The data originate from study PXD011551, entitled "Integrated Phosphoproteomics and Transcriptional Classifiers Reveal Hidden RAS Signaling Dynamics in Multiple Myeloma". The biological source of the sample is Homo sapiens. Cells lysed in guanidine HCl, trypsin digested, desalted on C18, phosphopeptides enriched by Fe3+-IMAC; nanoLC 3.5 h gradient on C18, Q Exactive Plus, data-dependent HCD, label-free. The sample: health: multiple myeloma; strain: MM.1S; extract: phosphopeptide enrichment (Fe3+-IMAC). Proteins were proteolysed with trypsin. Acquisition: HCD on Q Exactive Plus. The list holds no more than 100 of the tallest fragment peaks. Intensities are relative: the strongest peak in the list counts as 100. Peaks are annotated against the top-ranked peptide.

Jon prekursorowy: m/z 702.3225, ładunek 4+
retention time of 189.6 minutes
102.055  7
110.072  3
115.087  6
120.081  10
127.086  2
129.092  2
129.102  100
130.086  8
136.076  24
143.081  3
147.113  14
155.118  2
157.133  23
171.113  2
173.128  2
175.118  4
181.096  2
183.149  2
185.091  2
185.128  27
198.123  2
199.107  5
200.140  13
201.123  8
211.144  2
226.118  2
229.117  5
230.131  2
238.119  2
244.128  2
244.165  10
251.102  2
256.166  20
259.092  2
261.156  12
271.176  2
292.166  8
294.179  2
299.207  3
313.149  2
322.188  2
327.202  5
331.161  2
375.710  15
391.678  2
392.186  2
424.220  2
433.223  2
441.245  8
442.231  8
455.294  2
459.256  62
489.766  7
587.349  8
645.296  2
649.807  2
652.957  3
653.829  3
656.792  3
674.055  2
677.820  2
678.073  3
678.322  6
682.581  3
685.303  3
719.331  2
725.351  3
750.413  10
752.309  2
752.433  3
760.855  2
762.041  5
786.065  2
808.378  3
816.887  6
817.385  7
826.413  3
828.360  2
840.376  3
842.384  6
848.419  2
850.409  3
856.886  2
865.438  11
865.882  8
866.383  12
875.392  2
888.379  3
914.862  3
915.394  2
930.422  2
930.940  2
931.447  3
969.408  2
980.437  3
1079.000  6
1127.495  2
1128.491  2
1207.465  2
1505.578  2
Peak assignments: [(115.087, "int(AA-CO)"), (120.081, "F immonium"), (129.102, "y(1)-H2O"), (130.086, "y(1)-NH3"), (136.076, "Y immonium"), (143.081, "int(AA)"), (147.113, "y(1)"), (157.133, "a(2)"), (171.113, "int(PT-CO)"), (181.096, "int(PT-H2O)"), (185.128, "b(2)"), (199.107, "int(PT)"), (200.140, "int(AK)"), (201.123, "int(LD-CO)"), (229.117, "int(LD)"), (230.131, "y(4)^2+"), (244.128, "y(2)-NH3"), (256.166, "b(3)"), (261.156, "y(2)"), (271.176, "int(AAK)"), (292.166, "int(YK)"), (294.179, "y(5)^2+"), (299.207, "a(4)"), (313.149, "int(PTN)"), (327.202, "b(4)"), (375.710, "y(6)^2+"), (424.220, "y(7)-H2O^2+"), (433.223, "y(7)^2+"), (441.245, "y(4)-H2O"), (442.231, "y(4)-NH3"), (455.294, "b(5)"), (459.256, "y(4)"), (489.766, "y(8)^2+"), (587.349, "y(5)"), (652.957, "y(15)^3+"), (677.820, "parent-H3PO4^4+"), (678.073, "parent-H3PO4^4+ M+1"), (678.322, "parent-H3PO4^4+ M+2"), (750.413, "y(6)"), (752.433, "b(8)-H3PO4"), (808.378, "b(14)-H3PO4^2+"), (848.419, "y(7)-NH3"), (850.409, "b(8)"), (865.438, "y(7)"), (865.882, "b(15)-H3PO4^2+"), (866.383, "b(15)-H3PO4^2+ M+1"), (914.862, "b(15)^2+"), (980.437, "b(9)-NH3")]
Best hit: LAAAKS[Phospho]LDFFRS[Phospho]MDDIDYKPTNK 99%
Mods: phosphorylation on S6 and phosphorylation on S12
Chemical formula: C118H186N30O43P2S
Calculated mass: 2805.2486 Da
Error: +4.4 ppm
Share of listed intensity explained: 78%
Bonds covered: 12 of 22
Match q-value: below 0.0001
Source protein: DENN domain-containing protein 1B (DENND1B, Q6P3S1)
Precursor neutral mass: 2805.261 Da
Residues the ladder does not order: L1-A2, S6-D8, F9-D15, P20-T21